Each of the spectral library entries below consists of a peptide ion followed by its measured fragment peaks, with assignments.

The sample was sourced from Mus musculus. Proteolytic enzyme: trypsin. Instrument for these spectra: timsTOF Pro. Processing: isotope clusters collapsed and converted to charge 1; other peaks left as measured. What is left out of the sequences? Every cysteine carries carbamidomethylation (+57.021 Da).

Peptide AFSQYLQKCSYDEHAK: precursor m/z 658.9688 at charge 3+
'191.112' '12'
'249.155' '6'
'254.113' '7'
'286.117' '7'
'292.123' '5'
'317.162' '5'
'351.154' '6'
'355.207' '6' (y3)
'360.126' '4'
'372.110' '2'
'406.214' '5'
'435.222' '5'
'484.247' '6' (y4)
'486.246' '6'
'499.231' '6'
'502.285' '7'
'505.701' '8'
'513.238' '7'
'517.201' '6'
'523.207' '6'
'553.201' '7'
'564.256' '6'
'569.250' '7' (y9(2+))
'586.264' '8' (y14(3+))
'586.935' '10'
'625.787' '9'
'629.286' '7'
'636.288' '15'
'645.244' '7'
'645.756' '12'
'650.214' '8'
'650.246' '14'
'653.636' '7'
'660.766' '14'
'689.822' '17' (y11(2+))
'704.363' '10'
'712.340' '2'
'730.387' '8'
'756.463' '2'
'762.340' '14' (y6)
'770.334' '7'
'771.358' '12' (y12(2+))
'771.849' '22'
'777.341' '9'
'815.364' '6'
'818.853' '7'
'828.391' '6'
'835.384' '31' (y13(2+))
'844.444' '6'
'849.372' '15' (y7)
'861.432' '4'
'870.881' '6'
'871.404' '6'
'878.302' '4'
'891.376' '2'
'892.960' '3'
'953.454' '4'
'957.829' '8'
'966.418' '5'
'966.502' '5' (b8)
'967.526' '4'
'1009.393' '15' (y8)
'1023.443' '3'
'1039.914' '4'
'1091.481' '4'
'1102.461' '4'
'1119.474' '3'
'1137.497' '9' (y9)
'1138.483' '8'
'1218.441' '2'
'1248.525' '28' (y10-NH3)
'1250.520' '2'
'1257.539' '5'
'1265.553' '1' (y10)
'1266.544' '4'
'1317.266' '20'
'1317.639' '31'
'1378.622' '3'
'1380.563' '3'
'1541.703' '2' (y12)
'1543.715' '10'
'1611.681' '18'
'1738.789' '19' (y14-H2O)
'1756.792' '100' (y14)
'1903.857' '26' (y15)
'2477.594' '8'
Posterior probability: 99%